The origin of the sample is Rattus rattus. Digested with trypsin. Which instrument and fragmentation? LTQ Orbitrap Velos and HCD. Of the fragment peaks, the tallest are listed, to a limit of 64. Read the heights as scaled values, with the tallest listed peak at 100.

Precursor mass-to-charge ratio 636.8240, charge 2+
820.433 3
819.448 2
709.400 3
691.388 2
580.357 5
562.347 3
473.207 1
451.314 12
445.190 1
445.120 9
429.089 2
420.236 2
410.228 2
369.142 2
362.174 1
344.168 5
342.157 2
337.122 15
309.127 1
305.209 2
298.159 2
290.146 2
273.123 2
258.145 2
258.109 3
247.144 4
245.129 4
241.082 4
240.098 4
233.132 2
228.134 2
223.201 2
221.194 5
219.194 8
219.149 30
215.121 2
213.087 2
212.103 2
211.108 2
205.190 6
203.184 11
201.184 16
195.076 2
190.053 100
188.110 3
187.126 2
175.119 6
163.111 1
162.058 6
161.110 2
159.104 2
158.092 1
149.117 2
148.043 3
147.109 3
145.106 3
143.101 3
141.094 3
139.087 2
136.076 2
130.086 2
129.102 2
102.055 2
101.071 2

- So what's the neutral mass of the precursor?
  1271.633 Da, found by subtracting 1.00728 from the m/z and multiplying the difference by 2.

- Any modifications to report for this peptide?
  The answer is yes: acetylation on the N-terminus, oxidation on M1 and an iTRAQ 8-plex tag on K7.

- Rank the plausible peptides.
  [Acetyl]-M[Oxidation]FVQEEK[iTRAQ8plex] [0.99]

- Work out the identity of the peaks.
  190.05 (b1); 219.15 (int(FV-CO)); 337.12 (b2); 451.31 (y1); 162.06 (a1); 580.36 (y2); 247.14 (int(FV)); 240.10 (int(QE-H2O)); 258.11 (int(QE)); 562.35 (y2-H2O); 820.43 (y4-NH3); 709.40 (y3); 101.07 (Imm-Q); 410.23 (y4-H2O++); 102.06 (Imm-E); 305.21 (intact tag); 228.13 (int(VQ)); 691.39 (y3-H2O); 273.12 (b2-CH4SO); 819.45 (y4-H2O); 309.13 (a2)

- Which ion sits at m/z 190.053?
  m/z 190.053 is identified as b1, representing the first residue (M), charge 1+.

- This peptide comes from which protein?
  Ubiquitin-associated domain-containing protein 1 (Ubac1, Q5XIR9, Rattus norvegicus), residues 1 to 7; the same sequence is also encoded elsewhere (other genes: 1).